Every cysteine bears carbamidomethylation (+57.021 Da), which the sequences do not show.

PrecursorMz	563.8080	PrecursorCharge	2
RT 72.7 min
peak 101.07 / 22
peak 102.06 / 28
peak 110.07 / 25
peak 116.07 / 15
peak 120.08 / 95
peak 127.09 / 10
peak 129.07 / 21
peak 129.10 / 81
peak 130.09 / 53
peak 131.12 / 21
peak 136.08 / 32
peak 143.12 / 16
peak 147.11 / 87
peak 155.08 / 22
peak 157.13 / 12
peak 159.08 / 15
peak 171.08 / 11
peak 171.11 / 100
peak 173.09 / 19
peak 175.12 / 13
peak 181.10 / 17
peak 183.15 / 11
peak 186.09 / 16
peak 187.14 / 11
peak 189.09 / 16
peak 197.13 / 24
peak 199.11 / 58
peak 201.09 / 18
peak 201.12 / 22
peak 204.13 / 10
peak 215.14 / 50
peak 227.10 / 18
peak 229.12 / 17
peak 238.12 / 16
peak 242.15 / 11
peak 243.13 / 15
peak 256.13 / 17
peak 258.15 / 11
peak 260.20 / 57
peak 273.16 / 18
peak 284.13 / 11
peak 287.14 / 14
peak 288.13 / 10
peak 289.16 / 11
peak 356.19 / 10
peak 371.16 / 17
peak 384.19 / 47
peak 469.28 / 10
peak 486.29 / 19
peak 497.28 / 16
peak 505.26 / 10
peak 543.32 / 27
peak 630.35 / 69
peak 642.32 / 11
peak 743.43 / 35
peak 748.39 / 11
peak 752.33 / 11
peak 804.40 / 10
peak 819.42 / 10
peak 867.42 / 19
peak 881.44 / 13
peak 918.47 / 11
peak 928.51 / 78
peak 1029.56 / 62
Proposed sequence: PTGQISGPEIK
Posterior probability: 99%
Calculated monoisotopic mass: 1125.6030 Da
Matched intensity: 68%
From protein: Neuroblast differentiation-associated protein AHNAK (AHNAK, Q09666)
Protein's organism: Homo sapiens
Peak annotations:
101.07: imm Q
102.06: imm E
127.09: GP-CO internal
129.10: y1-H2O
130.09: y1-NH3
147.11: y1
155.08: GP internal
159.08: TG internal
171.11: a2
181.10: b2-H2O
186.09: GQ internal
199.11: b2
201.12: IS internal
215.14: EI-CO internal
227.10: PE internal
238.12: b3-H2O
242.15: QI internal
243.13: EI internal
256.13: b3
258.15: ISG internal
260.20: y2
284.13: GPE internal
287.14: TGQ internal
356.19: a4
371.16: SGPE internal
384.19: b4
486.29: y4
543.32: y5
630.35: y6
743.43: y7
867.42: b9
928.51: y9
1029.56: y10

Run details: The sample analysed here came from Homo sapiens. Experimental condition: material: cells; extract: HLA class I bound peptides (immunoprecipitation); fraction: SCX fraction 1. Fragmentation: HCD.